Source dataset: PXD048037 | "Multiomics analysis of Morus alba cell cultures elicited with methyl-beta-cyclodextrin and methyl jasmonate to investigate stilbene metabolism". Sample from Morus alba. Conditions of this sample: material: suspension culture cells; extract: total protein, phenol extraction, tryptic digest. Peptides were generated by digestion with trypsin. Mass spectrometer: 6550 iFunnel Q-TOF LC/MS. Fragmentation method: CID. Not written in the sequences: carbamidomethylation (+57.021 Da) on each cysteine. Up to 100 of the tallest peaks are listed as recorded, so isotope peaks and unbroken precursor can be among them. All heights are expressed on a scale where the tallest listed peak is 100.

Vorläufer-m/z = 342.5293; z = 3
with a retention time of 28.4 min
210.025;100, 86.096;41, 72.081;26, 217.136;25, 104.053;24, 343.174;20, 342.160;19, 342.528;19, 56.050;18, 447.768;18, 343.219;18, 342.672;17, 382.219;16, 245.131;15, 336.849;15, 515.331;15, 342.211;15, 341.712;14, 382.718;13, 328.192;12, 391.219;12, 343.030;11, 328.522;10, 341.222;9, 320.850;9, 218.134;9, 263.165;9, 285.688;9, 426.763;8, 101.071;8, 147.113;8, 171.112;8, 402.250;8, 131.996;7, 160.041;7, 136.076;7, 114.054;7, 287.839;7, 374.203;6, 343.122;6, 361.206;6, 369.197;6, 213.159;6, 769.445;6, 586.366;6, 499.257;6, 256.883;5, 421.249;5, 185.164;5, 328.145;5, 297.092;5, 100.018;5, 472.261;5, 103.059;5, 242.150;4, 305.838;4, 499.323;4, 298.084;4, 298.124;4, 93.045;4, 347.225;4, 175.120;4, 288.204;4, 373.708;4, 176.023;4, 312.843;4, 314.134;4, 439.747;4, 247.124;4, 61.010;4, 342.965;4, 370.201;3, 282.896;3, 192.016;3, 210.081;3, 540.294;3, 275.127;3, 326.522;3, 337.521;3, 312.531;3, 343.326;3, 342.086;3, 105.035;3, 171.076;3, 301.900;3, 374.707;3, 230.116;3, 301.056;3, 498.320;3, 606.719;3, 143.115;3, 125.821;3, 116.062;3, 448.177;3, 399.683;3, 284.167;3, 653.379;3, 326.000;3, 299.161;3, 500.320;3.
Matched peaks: 175.120 y1 +R | 369.197 y3 +GH | 540.294 y4 +K[+43.0058] | 653.379 y5 +L | 391.219 y6++ +Q | 447.768 y7++ +L | 245.131 b2 +ML | 217.136 a2 | 336.849 precursor-NH3+++ | 342.528 precursor+++ | 342.211 internal-LK[+43.0058]G | 86.096 imm(L/I) | 101.071 imm(Q) | 104.053 imm(M)
First choice: MLQLK[+43.0058]GHR (low)
Precursor neutral mass: 1024.566 Da